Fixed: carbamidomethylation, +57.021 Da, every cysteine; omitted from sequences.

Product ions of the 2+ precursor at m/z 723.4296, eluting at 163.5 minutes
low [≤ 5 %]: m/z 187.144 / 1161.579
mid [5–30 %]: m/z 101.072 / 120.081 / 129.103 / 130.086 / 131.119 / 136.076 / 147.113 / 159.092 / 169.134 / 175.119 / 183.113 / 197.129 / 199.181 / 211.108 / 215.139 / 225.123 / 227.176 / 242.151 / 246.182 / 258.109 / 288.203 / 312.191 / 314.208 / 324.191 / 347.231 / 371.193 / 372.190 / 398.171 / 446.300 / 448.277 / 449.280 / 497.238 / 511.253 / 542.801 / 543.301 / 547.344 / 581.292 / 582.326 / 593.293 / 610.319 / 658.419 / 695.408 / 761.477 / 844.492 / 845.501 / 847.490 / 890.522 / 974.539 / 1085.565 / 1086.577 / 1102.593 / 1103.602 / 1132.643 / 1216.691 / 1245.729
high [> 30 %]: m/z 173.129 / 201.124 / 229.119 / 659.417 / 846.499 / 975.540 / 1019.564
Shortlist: {"TVIIEETITTVVK": "99%"}
Mass error: +4.0 ppm
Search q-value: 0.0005
Protein: Isoform 3 of Obscurin (OBSCN, Q5VST9-3)
Position in protein: 6232-6244
Measured neutral mass: 1444.845 Da
Annotated peaks: y1-H2O (129.103), y1-NH3 (130.086), y1 (147.113), a2 (173.129), b2-H2O (183.113), b2 (201.124), y2 (246.182), b3 (314.208), y4 (446.300), y5 (547.344), y7 (761.477), y8 (890.522), y9 (1019.564), y10 (1132.643), y11 (1245.729)

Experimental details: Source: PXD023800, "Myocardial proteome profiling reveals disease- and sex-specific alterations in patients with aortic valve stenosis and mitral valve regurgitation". Species sampled: Homo sapiens. Recorded for this sample: run type: pooled QC; method: Q Exactive HF-X, label-free data-dependent acquisition, unfractionated. For digestion, trypsin was used. These are HCD spectra.